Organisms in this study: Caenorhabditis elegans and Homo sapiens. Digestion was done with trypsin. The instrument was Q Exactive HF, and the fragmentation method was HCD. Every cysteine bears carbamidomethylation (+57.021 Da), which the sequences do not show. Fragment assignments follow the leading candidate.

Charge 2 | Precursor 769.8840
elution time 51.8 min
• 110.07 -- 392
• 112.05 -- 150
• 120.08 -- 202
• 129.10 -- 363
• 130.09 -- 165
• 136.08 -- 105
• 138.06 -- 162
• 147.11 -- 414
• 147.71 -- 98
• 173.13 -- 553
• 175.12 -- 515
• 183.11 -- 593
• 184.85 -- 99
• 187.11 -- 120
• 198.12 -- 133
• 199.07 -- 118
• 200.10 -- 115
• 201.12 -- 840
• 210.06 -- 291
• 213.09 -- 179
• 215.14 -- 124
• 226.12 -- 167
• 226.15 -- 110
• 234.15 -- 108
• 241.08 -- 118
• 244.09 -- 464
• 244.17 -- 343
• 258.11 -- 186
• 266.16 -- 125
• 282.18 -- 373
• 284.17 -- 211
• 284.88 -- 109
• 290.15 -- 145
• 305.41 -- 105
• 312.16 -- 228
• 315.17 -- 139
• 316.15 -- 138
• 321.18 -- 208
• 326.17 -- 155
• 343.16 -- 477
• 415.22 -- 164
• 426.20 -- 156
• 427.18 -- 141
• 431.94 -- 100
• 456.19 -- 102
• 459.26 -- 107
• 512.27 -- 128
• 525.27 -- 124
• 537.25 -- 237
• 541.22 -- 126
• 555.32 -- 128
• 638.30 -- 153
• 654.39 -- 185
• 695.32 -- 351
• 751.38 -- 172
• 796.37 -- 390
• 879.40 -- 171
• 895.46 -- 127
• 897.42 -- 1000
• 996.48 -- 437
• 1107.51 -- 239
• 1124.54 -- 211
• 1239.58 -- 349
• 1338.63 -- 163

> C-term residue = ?
Lysine, i.e. K.

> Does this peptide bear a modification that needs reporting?
Nope.

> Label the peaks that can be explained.
129.10 y(1)-H2O+ | 130.09 y(1)-NH3+ | 147.11 y(1)+ | 173.13 a(2)+ | 183.11 b(2)-H2O+ | 201.12 b(2)+ | 234.15 y(2)+ | 244.09 int(DQ) | 282.18 b(3)-H2O+ | 316.15 int(TVD) | 321.18 y(3)+ | 343.16 int(VDQ) | 415.22 b(4)+ | 525.27 b(5)-H2O+ | 537.25 y(5)+ | 638.30 y(6)+ | 695.32 y(7)+ | 796.37 y(8)+ | 879.40 y(9)-H2O+ | 897.42 y(9)+ | 996.48 y(10)+ | 1107.51 y(11)-NH3+ | 1124.54 y(11)+ | 1239.58 y(12)+ | 1338.63 y(13)+

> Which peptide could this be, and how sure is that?
VTVDQVTTGTTDSSK - 99%

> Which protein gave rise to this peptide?
Globin domain-containing protein (glb-17, D0VWM4, Caenorhabditis elegans), residues 126 to 140.